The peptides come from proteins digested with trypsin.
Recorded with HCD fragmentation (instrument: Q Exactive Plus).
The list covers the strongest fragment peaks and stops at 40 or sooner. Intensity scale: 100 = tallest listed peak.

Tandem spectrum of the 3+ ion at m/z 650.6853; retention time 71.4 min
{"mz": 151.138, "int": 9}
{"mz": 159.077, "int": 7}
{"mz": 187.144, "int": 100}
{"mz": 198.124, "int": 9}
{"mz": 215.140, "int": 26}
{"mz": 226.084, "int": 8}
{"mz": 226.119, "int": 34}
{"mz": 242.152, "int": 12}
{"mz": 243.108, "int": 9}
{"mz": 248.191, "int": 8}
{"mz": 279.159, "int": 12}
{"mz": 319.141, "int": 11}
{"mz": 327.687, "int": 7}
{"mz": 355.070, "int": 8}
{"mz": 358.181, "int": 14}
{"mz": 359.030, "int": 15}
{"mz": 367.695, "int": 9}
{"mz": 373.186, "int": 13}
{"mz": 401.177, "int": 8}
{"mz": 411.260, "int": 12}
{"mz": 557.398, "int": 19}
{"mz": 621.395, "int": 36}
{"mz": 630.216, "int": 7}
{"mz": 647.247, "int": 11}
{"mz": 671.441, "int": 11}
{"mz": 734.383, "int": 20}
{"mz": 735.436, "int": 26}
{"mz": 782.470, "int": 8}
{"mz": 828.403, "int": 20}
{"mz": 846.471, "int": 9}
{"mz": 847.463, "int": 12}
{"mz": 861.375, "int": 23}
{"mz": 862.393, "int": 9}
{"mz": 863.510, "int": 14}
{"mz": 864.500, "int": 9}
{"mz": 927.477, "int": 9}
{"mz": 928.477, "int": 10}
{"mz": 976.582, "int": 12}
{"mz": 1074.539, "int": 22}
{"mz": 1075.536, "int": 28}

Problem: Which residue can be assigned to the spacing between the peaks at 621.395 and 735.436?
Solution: Gap: 114.041 | Match: asparagine (N) | Residue mass: 114.043

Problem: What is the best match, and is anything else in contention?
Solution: TISAQNMDILQNPLM[Oxidation]IK[Label:2H(4)]
Certainty: 99%

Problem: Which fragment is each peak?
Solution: 151.138 (y1) | 159.077 (int. SA) | 187.144 (a2) | 215.140 (b2) | 242.152 (int. LQ) | 243.108 (int. QN) | 358.181 (int. PLM[Oxidation]) | 401.177 (int. SAQN) | 411.260 (y3) | 557.398 (y5-CH4SO) | 621.395 (y5) | 671.441 (y6-CH4SO) | 735.436 (y6) | 846.471 (y7-NH3) | 861.375 (b8) | 863.510 (y7) | 976.582 (y8)

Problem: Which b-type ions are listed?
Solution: b2 and b8.

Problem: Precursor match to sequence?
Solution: Referenced to the computed m/z of 650.6827, the error is +3.9 ppm.